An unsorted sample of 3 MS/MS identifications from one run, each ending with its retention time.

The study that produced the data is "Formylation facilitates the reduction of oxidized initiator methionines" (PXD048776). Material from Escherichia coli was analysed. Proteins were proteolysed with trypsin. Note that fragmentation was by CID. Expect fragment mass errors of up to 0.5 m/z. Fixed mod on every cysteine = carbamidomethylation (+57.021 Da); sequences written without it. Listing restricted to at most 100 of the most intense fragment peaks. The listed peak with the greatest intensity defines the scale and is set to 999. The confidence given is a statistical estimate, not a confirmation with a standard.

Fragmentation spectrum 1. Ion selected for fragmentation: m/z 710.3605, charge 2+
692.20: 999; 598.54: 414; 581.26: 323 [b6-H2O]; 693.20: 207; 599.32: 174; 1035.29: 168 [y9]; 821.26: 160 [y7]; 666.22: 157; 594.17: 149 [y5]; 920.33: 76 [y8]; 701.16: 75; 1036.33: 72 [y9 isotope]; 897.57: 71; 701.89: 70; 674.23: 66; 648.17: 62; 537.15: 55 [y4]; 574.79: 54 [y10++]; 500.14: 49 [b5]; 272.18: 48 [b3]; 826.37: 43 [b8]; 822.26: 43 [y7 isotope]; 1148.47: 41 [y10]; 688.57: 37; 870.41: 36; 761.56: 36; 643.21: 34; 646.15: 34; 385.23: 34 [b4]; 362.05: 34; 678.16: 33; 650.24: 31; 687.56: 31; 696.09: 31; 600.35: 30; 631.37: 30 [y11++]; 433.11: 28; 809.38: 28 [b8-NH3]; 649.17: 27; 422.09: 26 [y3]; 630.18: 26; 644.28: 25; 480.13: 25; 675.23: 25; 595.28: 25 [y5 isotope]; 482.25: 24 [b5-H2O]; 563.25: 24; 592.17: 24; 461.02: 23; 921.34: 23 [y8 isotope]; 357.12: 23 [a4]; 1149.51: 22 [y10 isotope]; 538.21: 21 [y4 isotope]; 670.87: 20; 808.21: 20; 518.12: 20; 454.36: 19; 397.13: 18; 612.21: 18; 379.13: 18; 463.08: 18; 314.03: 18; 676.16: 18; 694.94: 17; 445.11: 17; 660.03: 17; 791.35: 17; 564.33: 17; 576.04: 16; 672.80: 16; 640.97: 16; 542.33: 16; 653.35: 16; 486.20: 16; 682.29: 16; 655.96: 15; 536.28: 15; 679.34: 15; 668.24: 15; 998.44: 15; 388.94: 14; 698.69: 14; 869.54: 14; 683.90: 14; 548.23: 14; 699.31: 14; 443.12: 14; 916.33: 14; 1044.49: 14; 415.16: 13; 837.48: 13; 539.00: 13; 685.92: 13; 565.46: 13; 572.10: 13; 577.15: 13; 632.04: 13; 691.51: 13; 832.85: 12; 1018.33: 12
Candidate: TGLIDVNLGDM[Oxidation]QK (confidence 0.99)
Eluted at 65.0 min

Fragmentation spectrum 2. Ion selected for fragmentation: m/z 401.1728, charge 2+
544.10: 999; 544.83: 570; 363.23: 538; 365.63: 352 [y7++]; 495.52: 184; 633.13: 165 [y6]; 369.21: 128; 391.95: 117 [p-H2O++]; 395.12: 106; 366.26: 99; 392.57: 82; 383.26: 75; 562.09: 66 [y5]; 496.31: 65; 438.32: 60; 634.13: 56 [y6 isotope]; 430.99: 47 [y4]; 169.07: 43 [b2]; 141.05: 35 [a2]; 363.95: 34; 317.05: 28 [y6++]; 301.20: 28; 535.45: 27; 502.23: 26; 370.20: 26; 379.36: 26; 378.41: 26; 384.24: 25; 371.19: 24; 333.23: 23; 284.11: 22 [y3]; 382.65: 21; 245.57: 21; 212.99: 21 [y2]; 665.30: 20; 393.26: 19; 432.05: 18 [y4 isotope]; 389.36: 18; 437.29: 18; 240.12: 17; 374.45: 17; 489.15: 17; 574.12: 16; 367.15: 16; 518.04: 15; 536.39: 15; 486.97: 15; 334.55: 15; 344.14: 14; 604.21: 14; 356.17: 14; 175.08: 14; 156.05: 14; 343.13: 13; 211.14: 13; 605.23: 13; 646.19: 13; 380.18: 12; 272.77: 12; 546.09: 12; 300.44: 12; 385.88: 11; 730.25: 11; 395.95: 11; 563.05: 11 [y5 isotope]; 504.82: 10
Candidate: APAMM[Oxidation]AGH (confidence 0.90); APAM[Oxidation]MAGH (confidence 0.05)
Eluted at 19.5 min

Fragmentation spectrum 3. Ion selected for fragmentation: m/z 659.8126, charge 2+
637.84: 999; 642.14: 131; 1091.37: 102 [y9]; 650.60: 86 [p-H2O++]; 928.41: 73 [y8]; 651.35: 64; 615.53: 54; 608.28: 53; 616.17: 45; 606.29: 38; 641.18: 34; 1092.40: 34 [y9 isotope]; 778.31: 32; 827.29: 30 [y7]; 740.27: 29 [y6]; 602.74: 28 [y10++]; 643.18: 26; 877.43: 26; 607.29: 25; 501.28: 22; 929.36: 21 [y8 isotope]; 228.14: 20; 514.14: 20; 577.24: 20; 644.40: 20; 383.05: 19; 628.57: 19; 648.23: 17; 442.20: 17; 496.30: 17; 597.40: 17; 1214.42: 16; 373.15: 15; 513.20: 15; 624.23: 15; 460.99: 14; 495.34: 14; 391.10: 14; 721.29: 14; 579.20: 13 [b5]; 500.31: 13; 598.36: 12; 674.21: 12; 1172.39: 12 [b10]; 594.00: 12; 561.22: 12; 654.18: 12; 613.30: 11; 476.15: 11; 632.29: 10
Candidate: NLM[Dioxidation]TSYDTLTK (confidence 0.90)
Eluted at 53.4 min